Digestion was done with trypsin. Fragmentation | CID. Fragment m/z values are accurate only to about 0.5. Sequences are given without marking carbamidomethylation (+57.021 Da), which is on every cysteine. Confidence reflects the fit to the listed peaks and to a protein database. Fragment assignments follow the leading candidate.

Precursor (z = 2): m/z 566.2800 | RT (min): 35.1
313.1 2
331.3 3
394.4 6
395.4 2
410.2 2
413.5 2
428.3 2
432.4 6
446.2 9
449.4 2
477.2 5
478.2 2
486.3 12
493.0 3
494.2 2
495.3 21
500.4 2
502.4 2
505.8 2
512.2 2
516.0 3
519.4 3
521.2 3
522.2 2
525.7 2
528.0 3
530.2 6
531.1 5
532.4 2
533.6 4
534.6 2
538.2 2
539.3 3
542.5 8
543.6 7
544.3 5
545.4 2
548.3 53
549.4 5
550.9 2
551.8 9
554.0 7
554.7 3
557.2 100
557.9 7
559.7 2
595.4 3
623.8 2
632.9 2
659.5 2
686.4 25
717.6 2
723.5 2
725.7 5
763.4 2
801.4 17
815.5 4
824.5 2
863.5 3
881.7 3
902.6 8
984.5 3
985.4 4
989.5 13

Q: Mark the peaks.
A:
686.4 → y6
902.6 → y8
989.5 → y9
495.3 → y9^2
446.2 → b5
985.4 → b10
486.3 → y9-H2O^2
428.3 → b5-H2O
801.4 → y7 or b8
557.2 → precursor-H2O^2

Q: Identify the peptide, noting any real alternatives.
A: AASTDPEELAK
Confidence in the match: 95%

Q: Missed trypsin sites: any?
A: No.